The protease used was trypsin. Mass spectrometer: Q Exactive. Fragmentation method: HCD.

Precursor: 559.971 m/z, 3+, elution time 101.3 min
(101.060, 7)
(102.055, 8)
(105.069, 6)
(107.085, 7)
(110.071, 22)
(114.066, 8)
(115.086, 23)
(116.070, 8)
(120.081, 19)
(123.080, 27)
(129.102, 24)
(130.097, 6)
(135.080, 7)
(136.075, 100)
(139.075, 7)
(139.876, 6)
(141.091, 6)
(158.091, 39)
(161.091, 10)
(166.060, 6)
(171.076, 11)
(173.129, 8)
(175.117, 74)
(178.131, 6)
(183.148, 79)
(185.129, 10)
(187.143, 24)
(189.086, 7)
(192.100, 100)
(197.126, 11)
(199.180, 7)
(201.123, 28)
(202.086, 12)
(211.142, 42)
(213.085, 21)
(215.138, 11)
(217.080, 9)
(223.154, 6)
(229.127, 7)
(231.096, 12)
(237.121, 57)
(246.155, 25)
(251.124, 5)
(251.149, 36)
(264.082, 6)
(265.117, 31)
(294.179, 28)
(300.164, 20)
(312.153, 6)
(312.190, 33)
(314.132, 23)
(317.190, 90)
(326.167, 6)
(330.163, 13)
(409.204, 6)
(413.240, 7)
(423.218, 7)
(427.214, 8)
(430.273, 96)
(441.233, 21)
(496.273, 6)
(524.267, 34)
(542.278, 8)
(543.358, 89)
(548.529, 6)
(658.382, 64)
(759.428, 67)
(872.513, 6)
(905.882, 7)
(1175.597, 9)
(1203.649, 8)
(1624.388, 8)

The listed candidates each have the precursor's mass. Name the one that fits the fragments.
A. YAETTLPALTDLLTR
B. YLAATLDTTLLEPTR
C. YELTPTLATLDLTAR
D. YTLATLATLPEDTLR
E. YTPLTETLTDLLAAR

Option E. Matching the b and y ions to the spectrum gives 1 for A, 1 for B, 2 for C, 2 for D and 10 for E.

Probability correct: 0.99
Assigned peaks: 175.117 -> y1, 246.155 -> y2, 317.190 -> y3, 430.273 -> y4, 543.358 -> y5, 658.382 -> y6, 759.428 -> y7, 872.513 -> y8, 1203.649 -> y11, 265.117 -> b2, 158.091 -> y1-NH3, 229.127 -> y2-NH3, 300.164 -> y3-NH3, 237.121 -> a2, 183.148 -> PL-CO internal, 185.129 -> LA internal, 187.143 -> LT-CO internal, 189.086 -> TD-CO internal, 197.126 -> LT-H2O internal, 211.142 -> PL internal, 213.085 -> TE-H2O internal, 215.138 -> LT internal, 217.080 -> TD internal, 231.096 -> TE internal, 294.179 -> TPL-H2O internal, 312.153 -> LTD-H2O internal, 312.190 -> TPL internal, 330.163 -> LTD internal, 441.233 -> PLTE internal, 542.278 -> PLTET internal, 102.055 -> immonium E, 136.075 -> immonium Y